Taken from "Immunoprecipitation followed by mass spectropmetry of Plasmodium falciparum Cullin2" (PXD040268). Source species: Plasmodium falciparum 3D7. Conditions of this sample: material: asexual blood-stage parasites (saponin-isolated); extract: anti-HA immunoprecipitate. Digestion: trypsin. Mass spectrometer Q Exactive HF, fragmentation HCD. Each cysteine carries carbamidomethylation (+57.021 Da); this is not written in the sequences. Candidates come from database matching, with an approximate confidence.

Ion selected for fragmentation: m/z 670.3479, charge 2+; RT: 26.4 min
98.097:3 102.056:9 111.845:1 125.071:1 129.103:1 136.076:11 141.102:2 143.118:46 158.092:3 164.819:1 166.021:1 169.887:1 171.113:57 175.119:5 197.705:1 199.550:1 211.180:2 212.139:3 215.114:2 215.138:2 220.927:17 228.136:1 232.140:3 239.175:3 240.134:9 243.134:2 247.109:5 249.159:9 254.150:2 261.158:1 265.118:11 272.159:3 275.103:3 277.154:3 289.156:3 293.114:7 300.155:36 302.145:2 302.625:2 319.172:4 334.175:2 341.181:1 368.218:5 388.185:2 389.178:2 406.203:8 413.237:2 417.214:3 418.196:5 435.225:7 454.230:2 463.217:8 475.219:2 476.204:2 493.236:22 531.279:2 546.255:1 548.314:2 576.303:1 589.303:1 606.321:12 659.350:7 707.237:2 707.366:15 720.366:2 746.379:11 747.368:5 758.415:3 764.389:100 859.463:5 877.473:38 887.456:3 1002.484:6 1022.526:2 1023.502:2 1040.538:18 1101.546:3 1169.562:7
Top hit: IYEGLTSTSGRR (more likely than not, 80%); alternatively something unlisted (less likely, 20%)
Peak annotations: 175.12: y1, 877.47: y8, 277.15: b2, 406.20: b3, 463.22: b4, 576.30: b5, 764.39: b7, 158.09: y1-NH3, 747.37: y7-NH3, 859.46: y8-H2O, 388.19: b3-H2O, 659.35: b6-H2O, 746.38: b7-H2O, 249.16: a2, 435.23: a4, 254.15: internal-GLT-H2O, 272.16: internal-GLT, 300.16: internal-EGL, 102.06: Imm-E, 136.08: Imm-Y